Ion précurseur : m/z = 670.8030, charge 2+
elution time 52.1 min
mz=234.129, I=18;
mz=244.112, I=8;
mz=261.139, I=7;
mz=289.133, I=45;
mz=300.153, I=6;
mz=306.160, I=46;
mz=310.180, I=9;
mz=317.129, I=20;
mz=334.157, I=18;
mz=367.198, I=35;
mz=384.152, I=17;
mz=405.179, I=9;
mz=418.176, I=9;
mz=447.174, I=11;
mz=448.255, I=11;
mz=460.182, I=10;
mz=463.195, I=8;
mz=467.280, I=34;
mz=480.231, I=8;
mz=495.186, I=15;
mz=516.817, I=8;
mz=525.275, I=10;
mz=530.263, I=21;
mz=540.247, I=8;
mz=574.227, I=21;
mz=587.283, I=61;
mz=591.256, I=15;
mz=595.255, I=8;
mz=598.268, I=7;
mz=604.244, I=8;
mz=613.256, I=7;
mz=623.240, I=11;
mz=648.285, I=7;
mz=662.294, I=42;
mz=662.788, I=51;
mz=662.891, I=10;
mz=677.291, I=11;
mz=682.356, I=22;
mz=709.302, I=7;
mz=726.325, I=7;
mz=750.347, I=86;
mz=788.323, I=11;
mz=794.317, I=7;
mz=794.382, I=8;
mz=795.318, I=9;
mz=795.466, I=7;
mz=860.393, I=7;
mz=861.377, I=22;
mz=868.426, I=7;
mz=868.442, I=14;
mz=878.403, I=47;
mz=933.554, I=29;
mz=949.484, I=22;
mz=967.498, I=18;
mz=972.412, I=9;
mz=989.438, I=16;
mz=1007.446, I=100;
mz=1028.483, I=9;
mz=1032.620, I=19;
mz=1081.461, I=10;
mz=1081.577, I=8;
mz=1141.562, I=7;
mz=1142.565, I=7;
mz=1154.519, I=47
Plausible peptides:
  WFEQYGYYGK | 0.99
Modified residues: none
Molecular formula: C67H81N13O17
Mass error: +3.1 ppm
Backbone bonds with an ion: 7 of 9
Measured neutral mass: 1339.591 Da
Order not fixed by the main ion series: Y8-K10
Peak assignments:
306.160 → a2
334.157 → b2
367.198 → y3
405.179 → int(FEQ)
463.195 → b3
530.263 → y4
574.227 → b4-17
587.283 → y5
591.256 → b4
662.294 → precursor-17^2
750.347 → y6
794.317 → b6-17
861.377 → y7-17
878.403 → y7
989.438 → y8-18
1007.446 → y8
1154.519 → y9

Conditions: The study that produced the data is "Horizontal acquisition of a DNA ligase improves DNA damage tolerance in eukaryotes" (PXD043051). Species sampled: Adineta vaga. Sample conditions: material: whole animal soluble protein extract. Proteins were proteolysed with trypsin. Acquired on timsTOF Pro.